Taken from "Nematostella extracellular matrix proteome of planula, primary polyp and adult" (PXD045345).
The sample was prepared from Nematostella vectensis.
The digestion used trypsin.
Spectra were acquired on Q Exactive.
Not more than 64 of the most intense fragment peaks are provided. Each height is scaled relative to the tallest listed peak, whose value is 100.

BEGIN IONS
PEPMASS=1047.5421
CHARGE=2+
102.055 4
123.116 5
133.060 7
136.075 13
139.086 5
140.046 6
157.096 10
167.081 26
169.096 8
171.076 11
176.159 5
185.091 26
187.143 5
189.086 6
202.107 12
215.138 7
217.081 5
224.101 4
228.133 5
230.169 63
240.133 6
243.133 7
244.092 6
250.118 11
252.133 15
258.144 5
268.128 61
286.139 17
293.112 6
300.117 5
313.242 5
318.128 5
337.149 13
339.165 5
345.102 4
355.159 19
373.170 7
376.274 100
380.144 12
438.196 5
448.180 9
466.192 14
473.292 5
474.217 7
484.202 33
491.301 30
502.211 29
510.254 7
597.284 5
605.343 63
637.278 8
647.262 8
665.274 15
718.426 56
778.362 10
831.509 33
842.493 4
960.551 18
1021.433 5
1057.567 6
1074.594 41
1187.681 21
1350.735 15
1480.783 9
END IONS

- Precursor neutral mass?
  Subtract 1.00728 from the m/z and multiply the result by 2: 2093.070 Da.

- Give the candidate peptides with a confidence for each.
  [Acetyl]-SIPSTSEYLNELLNDK[TMT6plex] (prob. 0.99)

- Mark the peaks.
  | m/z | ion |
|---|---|
| 376.274 | y1 |
| 491.301 | y2 |
| 605.343 | y3 |
| 718.426 | y4 |
| 831.509 | y5 |
| 960.551 | y6 |
| 1074.594 | y7 |
| 1187.681 | y8 |
| 1350.735 | y9 |
| 243.133 | b2 |
| 473.292 | y2-H2O |
| 1057.567 | y7-NH3 |
| 510.254 | b5-H2O |
| 597.284 | b6-H2O |
| 102.055 | a1 |
| 215.138 | a2 |
| 157.096 | internal-PS-CO |
| 167.081 | internal-PS-H2O |
| 171.076 | internal-ST-H2O |
| 185.091 | internal-PS |
| 189.086 | internal-ST |
| 217.081 | internal-SE |
| 228.133 | internal-LN |
| 244.092 | internal-NE |
| 268.128 | internal-PST-H2O |
| 286.139 | internal-PST |
| 293.112 | internal-EY |
| 300.117 | internal-TSE-H2O |
| 318.128 | internal-TSE |
| 373.170 | internal-PSTS |
| 380.144 | internal-SEY |
| 502.211 | internal-PSTSE |
| 665.274 | internal-PSTSEY |
| 136.075 | immonium Y |
| 230.169 | intact tag |

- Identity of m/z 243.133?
  m/z 243.133 is b2: the first 2 residues (SI), charge 1+.

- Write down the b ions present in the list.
  b2.

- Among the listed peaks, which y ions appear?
  y1, y2, y3, y4, y5, y6, y7, y8 and y9.